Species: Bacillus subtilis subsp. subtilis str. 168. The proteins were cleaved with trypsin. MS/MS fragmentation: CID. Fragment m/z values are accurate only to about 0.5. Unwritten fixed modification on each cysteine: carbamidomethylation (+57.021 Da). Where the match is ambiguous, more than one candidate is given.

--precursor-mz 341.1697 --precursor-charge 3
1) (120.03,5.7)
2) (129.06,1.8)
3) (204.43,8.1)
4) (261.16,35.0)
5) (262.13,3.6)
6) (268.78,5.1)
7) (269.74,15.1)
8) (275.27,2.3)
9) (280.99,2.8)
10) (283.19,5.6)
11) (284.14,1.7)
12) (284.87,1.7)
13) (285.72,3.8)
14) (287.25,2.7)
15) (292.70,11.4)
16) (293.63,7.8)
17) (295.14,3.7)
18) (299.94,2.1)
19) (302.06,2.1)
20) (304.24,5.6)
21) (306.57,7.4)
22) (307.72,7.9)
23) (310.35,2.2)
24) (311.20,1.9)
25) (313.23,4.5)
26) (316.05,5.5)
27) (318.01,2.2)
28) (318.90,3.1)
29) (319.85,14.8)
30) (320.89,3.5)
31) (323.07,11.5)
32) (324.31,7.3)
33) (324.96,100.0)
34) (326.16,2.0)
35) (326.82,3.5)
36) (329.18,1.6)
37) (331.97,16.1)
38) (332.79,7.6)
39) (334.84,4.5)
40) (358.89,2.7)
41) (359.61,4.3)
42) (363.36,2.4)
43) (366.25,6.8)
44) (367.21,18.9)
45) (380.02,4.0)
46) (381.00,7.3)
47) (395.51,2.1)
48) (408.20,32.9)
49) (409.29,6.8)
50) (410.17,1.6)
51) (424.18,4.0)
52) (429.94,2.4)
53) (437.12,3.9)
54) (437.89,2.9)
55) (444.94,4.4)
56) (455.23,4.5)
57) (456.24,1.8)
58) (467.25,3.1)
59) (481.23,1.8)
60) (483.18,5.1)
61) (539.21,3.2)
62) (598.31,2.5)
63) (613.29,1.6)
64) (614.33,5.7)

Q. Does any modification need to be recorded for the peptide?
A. Yes, it has oxidation on M4.

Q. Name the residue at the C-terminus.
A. That is lysine (K).

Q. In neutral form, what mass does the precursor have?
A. 1020.487 Da, obtained as 3 × (m/z − 1.00728).

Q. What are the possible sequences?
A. FRYM[+15.9949]FGGK [high, 99%]

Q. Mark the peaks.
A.
204.43,y4(2+) or y2
261.16,y3
304.24,b2
408.20,y4
409.29,y4 iso1
467.25,b3
614.33,b4

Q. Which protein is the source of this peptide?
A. Acetoin:2,6-dichlorophenolindophenol oxidoreductase subunit beta (acoB, O34591), residues 114 to 121.